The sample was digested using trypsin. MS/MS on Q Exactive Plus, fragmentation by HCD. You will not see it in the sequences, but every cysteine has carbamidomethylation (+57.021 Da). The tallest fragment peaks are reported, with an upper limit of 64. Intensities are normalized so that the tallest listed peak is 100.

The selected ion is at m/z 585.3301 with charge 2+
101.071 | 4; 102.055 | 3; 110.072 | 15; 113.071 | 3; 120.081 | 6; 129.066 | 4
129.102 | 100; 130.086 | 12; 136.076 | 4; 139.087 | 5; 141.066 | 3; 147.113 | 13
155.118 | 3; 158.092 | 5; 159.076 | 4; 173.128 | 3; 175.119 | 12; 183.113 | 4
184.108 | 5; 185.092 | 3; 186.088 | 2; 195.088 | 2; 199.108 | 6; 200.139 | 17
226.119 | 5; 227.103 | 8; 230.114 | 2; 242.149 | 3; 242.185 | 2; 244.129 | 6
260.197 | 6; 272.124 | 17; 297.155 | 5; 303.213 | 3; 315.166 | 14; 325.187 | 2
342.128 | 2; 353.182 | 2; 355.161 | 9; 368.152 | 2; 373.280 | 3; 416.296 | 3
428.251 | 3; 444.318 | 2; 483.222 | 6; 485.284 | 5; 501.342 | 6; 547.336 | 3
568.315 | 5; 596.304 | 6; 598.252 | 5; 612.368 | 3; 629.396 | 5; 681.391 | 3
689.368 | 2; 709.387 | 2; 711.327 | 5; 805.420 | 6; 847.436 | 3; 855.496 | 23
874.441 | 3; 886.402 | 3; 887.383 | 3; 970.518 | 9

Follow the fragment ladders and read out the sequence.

The uncharged mass of the precursor at m/z 585.3301 (2+) is 1168.646 Da.

From the C-terminus, the y series, with water plus one proton (19.018) as its origin:
y1 147.113: +128.095 = K
y2 260.197: +113.084 = L/I
y3 373.280: +113.083 = L/I
y4 444.318: +71.038 = A
y5 501.342: +57.024 = G
y6 629.396: +128.054 = Q
y8 855.496: +226.100 = a gap that may be E + P (this step gives no order)
y9 970.518: +115.022 = D
From the last y ion to the intact peptide (MH+): 199.13 = a gap that may be A + K (this step gives no order)

In the b series, reading runs from the N-terminus and begins at a proton (1.007):
b2 200.139: +199.132 = a gap that may be A + K (this step gives no order)
b3 315.166: +115.027 = D

These steps get as far as <gap 199.132>D<gap 226.100>QGALLK, leaving the gaps open. L is written for L/I.

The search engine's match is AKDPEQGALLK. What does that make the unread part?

AK weighs 199.132, for the gap of 199.132.
PE weighs 226.095, for the gap of 226.100.
Total: 1168.645 Da calculated, 1168.646 Da from the precursor.

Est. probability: 99%
Marked peaks: 147.11 is y1, 260.20 is y2, 373.28 is y3, 444.32 is y4, 501.34 is y5, 629.40 is y6, 855.50 is y8, 428.25 is y8^2, 970.52 is y9, 200.14 is b2, 315.17 is b3, 129.10 is y1-18, 130.09 is y1-17, 242.19 is y2-18, 612.37 is y6-17, 183.11 is b2-17, 297.16 is b3-18, 355.16 is b7-17^2, 242.15 is int. GAL, 342.13 is int. DPE, 483.22 is int. PEQGA, 596.30 is int. PEQGAL, 101.07 is imm. Q, 102.06 is imm. E